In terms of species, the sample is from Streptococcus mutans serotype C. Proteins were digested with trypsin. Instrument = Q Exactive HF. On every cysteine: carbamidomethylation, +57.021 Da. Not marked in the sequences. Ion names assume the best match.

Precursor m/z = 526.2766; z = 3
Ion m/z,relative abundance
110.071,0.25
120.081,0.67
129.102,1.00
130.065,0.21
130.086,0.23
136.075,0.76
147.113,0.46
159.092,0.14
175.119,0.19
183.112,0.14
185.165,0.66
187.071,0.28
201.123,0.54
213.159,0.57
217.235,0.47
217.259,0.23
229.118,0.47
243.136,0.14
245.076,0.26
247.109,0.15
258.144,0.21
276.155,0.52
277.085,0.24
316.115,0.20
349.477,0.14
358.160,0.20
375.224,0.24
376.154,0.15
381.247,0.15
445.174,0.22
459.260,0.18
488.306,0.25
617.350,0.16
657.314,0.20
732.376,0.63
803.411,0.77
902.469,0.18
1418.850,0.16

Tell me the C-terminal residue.
K, lysine.

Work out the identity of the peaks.
* 147.11 = y1 +K
* 276.16 = y2 +E
* 375.22 = y3 +V
* 488.31 = y4 +L
* 617.35 = y5 +E
* 732.38 = y6 +D
* 803.41 = y7 +A
* 902.47 = y8 +V
* 213.16 = b2 +VL
* 459.26 = b4 +VM[+15.9949]
* 129.10 = y1-H2O
* 130.09 = y1-NH3
* 258.14 = y2-H2O
* 185.17 = a2
* 187.07 = int. AD
* 201.12 = int. VE-CO
* 229.12 = int. VE
* 245.08 = int. DE
* 247.11 = int. VM[+15.9949]
* 277.09 = int. M[+15.9949]E
* 316.12 = int. ADE
* 358.16 = int. DEL
* 376.15 = int. VM[+15.9949]E

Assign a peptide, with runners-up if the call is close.
VLVM[+15.9949]ESVADELVEK
ID confidence: firm

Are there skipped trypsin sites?
The peptide contains none.